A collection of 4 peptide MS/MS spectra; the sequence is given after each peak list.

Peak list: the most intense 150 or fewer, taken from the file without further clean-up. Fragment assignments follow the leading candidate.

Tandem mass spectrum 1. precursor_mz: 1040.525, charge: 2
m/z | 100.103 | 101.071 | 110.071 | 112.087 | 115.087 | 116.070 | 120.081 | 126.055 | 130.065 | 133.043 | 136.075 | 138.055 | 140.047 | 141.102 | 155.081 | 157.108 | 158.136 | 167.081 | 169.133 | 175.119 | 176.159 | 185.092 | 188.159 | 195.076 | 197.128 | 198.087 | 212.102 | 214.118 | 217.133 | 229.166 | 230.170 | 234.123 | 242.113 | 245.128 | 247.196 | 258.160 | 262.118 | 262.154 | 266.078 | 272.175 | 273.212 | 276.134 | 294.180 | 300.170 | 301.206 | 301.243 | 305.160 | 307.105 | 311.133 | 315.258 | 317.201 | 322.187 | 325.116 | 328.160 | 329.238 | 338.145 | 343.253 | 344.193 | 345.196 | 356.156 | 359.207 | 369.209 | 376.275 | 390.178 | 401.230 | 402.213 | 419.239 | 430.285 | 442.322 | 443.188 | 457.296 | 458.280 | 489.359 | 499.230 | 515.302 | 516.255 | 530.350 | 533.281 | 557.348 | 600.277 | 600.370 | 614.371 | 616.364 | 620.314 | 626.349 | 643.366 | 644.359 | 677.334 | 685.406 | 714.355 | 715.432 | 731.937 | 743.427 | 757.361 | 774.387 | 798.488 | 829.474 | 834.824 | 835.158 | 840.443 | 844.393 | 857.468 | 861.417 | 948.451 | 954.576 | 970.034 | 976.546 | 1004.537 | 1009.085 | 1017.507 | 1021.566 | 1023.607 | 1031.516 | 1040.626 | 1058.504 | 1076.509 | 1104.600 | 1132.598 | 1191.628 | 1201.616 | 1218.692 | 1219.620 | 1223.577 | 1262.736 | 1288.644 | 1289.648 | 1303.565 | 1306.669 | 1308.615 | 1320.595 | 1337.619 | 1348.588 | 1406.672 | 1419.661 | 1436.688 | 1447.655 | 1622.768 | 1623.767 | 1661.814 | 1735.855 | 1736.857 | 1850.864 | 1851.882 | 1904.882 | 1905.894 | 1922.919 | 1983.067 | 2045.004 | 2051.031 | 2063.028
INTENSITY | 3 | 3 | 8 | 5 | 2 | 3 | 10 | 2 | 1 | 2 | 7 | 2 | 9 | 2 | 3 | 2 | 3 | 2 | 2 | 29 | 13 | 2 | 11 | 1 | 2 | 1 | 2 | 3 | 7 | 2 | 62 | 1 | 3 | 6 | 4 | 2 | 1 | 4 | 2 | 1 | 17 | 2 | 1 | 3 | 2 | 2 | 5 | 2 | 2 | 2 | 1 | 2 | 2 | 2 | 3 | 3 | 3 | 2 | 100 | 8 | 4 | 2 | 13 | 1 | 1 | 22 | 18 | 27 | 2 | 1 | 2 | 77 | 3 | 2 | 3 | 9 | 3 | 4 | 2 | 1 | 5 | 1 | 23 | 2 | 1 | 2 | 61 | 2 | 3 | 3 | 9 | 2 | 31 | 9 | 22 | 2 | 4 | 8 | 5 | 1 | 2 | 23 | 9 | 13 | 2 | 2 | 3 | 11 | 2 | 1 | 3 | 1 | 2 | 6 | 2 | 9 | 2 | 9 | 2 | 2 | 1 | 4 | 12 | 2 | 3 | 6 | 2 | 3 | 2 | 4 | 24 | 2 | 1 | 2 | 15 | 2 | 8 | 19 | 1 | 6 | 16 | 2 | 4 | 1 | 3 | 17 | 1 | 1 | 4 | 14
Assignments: 175.12: y1 +R; 322.19: y2 +F; 419.24: y3 +P; 533.28: y4 +N; 620.31: y5 +S; 677.33: y6 +G; 774.39: y7 +P; 861.42: y8 +S; 948.45: y9 +S; 1076.51: y10 +Q; 1223.58: y11 +F; 1337.62: y12 +N; 1436.69: y13 +V; 1622.77: y14 +W; 1735.86: y15 +L; 345.20: b1 +[TMT6plex]-D; 458.28: b2 +L; 644.36: b3 +W; 743.43: b4 +V; 857.47: b5 +N; 1004.54: b6 +F; 1132.60: b7 +Q; 1219.62: b8 +S; 1306.67: b9 +S; 1661.81: b13; 157.11: y1-H2O; 305.16: y2-NH3; 401.23: y3-H2O; 402.21: y3-NH3; 516.26: y4-NH3; 757.36: y7-NH3; 844.39: y8-NH3; 1058.50: y10-H2O; 1320.60: y12-NH3; 1419.66: y13-NH3; 626.35: b3-H2O; 840.44: b5-NH3; 1201.62: b8-H2O; 1288.64: b9-H2O; 317.20: a1; 430.29: a2; 616.36: a3; 715.43: a4; 829.47: a5; 976.55: a6; 1104.60: a7; 1191.63: a8; 1031.52: precursor-H2O²⁺; 155.08: int PG; 167.08: int SP-H2O; 185.09: int SP; 212.10: int NP; 214.12: int VN; 217.13: int PF-CO; 234.12: int NF-CO; 242.11: int SPG; 245.13: int PF; 262.12: int NF; 272.18: int LW-CO; 276.13: int FQ; 300.17: int LW; 356.16: int PGSN; 390.18: int NFQ; 600.28: int PGSNPF; 101.07: imm(Q); 112.09: imm(R-NH3); 120.08: imm(F); 230.17: whole tag
Suggested sequence: [TMT6plex]-DLWVNFQSSPGSNPFR - confident, 99%
Formula: C92[13C]4H139N24[15N]O27 | Matched intensity: 71% | Bonds covered: 15 of 15 | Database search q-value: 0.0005

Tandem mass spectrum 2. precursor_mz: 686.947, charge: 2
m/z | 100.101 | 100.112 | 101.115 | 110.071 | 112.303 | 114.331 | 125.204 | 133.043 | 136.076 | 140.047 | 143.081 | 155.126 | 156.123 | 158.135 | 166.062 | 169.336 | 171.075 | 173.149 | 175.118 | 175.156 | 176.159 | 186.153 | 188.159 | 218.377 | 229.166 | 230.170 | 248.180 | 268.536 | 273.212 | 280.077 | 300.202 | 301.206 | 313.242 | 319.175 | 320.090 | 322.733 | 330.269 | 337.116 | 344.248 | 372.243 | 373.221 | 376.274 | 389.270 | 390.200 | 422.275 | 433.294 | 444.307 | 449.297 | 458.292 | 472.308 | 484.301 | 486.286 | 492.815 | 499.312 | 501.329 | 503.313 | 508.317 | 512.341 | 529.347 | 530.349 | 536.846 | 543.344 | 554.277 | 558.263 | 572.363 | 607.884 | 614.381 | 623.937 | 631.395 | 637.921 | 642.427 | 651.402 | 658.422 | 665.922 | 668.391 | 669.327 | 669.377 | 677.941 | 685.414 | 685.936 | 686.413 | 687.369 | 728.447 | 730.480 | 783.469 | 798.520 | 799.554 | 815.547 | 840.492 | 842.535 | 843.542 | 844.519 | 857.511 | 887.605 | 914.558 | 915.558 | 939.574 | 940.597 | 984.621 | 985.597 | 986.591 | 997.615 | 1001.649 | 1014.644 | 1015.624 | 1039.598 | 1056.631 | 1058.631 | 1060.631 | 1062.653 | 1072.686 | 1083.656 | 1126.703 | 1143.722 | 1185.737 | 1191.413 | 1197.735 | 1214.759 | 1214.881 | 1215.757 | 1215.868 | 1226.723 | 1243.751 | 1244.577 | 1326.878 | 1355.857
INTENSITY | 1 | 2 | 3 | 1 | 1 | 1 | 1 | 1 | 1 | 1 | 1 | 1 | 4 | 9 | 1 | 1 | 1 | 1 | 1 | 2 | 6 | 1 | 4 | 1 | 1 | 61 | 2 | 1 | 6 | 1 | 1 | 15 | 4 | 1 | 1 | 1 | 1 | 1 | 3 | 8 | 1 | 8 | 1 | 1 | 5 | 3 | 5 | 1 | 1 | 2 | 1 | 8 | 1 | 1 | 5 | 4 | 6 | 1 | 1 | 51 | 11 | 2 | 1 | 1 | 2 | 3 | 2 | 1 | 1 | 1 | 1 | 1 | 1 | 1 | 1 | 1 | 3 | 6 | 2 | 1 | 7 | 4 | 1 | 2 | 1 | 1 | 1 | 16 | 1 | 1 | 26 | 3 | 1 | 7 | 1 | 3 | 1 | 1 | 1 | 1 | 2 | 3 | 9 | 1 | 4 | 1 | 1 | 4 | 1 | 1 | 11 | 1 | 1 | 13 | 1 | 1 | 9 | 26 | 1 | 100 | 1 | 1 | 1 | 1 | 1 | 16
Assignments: 376.27: y1 +K[TMT6plex]; 433.29: y2 +G; 530.35: y3 +P; 887.61: y4 +K[TMT6plex]; 444.31: y4²⁺; 1001.65: y5 +N; 501.33: y5²⁺; 1072.69: y6 +A; 536.85: y6²⁺; 301.21: b1 +[TMT6plex]-A; 372.24: b2 +A; 486.29: b3 +N; 843.54: b4 +K[TMT6plex]; 422.28: b4²⁺; 940.60: b5 +P; 997.62: b6 +G; 499.31: b6²⁺; 512.34: y3-H2O; 984.62: y5-NH3; 492.82: y5-NH3²⁺; 273.21: a1; 344.25: a2; 458.29: a3; 815.55: a4; 677.94: precursor-H2O²⁺; 543.34: int ANK[TMT6plex]; 230.17: whole tag
Suggested sequence: [TMT6plex]-AANK[TMT6plex]PGK[TMT6plex] - confident, 99%
Formula: C53[13C]12H112N13[15N]3O15 | Matched intensity: 48% | Bonds covered: 6 of 6 | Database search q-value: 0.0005

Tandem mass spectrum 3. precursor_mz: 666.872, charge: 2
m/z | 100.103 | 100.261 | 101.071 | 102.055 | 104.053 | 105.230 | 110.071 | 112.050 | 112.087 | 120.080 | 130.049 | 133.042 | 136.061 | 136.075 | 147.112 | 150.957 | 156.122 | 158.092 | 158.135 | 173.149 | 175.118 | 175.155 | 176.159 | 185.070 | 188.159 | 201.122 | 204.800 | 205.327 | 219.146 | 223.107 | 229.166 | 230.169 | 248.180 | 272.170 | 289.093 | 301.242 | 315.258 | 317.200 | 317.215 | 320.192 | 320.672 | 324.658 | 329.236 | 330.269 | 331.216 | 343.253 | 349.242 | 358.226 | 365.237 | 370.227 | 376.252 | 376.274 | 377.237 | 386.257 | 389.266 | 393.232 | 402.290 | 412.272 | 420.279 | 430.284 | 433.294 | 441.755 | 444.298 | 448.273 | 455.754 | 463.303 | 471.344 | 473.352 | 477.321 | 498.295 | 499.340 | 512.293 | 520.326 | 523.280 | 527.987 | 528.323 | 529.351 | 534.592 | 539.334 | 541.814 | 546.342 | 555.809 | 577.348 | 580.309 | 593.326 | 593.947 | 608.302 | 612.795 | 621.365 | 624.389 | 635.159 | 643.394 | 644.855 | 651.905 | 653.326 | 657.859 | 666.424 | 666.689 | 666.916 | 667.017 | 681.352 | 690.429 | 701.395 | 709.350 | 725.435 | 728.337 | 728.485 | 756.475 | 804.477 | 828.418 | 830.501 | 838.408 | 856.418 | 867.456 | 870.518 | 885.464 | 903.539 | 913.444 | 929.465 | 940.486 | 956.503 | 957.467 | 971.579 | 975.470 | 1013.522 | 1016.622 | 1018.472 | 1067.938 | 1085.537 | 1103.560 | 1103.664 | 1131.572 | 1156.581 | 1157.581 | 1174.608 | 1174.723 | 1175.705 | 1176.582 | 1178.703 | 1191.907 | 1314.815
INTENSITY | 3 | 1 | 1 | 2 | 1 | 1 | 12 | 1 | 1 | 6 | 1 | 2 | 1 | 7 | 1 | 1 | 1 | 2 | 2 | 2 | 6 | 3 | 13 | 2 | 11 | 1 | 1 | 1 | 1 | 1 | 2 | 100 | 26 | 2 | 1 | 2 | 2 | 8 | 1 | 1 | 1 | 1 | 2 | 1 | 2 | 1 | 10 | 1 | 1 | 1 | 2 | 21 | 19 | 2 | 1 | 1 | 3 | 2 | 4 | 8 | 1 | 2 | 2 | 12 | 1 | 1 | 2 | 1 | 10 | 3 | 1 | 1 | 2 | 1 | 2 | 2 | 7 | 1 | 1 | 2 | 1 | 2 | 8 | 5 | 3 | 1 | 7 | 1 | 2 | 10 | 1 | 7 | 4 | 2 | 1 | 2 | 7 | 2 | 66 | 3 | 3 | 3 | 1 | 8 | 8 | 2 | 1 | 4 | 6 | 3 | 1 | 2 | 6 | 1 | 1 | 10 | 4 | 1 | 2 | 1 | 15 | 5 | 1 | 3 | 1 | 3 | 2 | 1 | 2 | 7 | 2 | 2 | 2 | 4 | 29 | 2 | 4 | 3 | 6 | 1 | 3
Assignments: 376.27: y1 +K[TMT6plex]; 477.32: y2 +T; 624.39: y3 +F; 725.44: y4 +T; 885.46: y5 +C[Carbamidomethyl]; 956.50: y6 +A; 377.24: b1 +[TMT6plex]-F; 448.27: b2 +A; 608.30: b3 +C[Carbamidomethyl]; 709.35: b4 +T; 856.42: b5 +F; 957.47: b6 +T; 867.46: y5-H2O; 838.41: b5-H2O; 349.24: a1; 420.28: a2; 580.31: a3; 681.35: a4; 828.42: a5; 929.47: a6; 657.86: precursor-H2O²⁺; 120.08: imm(F); 133.04: imm(C(cam)); 230.17: whole tag
Suggested sequence: [TMT6plex]-FAC[Carbamidomethyl]TFTK[TMT6plex] - confident, 99%
Formula: C56[13C]8H99N11[15N]2O15S | Matched intensity: 40% | Bonds covered: 6 of 6 | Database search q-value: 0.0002

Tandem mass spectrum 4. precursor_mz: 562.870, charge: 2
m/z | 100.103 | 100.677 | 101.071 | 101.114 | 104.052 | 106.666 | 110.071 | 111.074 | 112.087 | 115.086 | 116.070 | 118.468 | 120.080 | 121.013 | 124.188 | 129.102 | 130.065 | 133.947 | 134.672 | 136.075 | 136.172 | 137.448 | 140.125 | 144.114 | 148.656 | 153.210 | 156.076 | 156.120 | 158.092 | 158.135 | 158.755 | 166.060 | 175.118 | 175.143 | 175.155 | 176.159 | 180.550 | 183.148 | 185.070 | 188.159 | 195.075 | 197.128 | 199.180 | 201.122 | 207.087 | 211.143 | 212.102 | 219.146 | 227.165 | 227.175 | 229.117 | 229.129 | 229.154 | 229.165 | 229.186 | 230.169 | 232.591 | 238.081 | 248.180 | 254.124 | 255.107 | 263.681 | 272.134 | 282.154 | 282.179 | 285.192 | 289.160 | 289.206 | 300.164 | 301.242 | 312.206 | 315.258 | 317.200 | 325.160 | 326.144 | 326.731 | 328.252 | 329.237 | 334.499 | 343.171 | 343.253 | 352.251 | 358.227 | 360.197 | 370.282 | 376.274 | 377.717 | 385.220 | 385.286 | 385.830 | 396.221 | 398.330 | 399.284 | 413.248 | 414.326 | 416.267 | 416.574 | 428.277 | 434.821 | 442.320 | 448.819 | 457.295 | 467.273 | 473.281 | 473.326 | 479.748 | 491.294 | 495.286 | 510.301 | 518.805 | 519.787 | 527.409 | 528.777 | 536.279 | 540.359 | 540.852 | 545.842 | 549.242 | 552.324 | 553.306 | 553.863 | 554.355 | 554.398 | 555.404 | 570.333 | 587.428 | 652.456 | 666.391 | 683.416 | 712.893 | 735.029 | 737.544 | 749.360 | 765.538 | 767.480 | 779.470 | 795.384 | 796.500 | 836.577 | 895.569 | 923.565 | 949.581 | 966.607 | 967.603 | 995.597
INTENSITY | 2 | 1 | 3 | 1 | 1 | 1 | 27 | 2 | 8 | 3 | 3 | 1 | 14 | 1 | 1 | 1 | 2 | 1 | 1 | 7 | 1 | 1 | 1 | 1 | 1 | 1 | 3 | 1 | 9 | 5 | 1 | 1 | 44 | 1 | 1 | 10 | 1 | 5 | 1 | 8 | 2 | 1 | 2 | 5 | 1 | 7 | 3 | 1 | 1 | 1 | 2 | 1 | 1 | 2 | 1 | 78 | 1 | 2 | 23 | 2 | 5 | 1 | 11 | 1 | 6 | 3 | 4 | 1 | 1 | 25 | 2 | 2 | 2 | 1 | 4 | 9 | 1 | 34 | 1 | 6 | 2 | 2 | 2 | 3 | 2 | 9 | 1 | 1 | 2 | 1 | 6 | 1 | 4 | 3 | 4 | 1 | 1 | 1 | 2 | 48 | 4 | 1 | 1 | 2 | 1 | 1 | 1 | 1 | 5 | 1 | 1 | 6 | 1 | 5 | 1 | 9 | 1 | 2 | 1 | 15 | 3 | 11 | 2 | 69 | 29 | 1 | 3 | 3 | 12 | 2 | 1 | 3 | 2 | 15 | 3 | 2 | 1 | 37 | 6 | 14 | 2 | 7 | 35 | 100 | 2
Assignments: 175.12: y1 +R; 289.16: y2 +N; 360.20: y3 +A; 473.28: y4 +L; 570.33: y5 +P; 683.42: y6 +I; 796.50: y7 +L; 329.24: b1 +[TMT6plex]-V; 442.32: b2 +L; 555.40: b3 +I; 652.46: b4 +P; 765.54: b5 +L; 836.58: b6 +A; 158.09: y1-NH3; 272.13: y2-NH3; 343.17: y3-NH3; 553.31: y5-NH3; 666.39: y6-NH3; 779.47: y7-NH3; 301.24: a1; 414.33: a2; 527.41: a3; 737.54: a5; 553.86: precursor-H2O²⁺; 554.36: precursor-NH3²⁺; 183.15: int IP-CO; 199.18: int LI-CO; 211.14: int IP; 227.18: int LI; 282.18: int PLA; 396.22: int PLAN; 112.09: imm(R-NH3); 230.17: whole tag
Suggested sequence: [TMT6plex]-VLIPLANR - confident, 99%
Formula: C49[13C]4H94N13[15N]O12 | Matched intensity: 54% | Bonds covered: 7 of 7 | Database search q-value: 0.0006

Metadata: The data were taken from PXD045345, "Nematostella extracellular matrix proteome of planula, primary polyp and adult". Sample source (organism): Nematostella vectensis. Digested with trypsin. The peptides were measured on Q Exactive.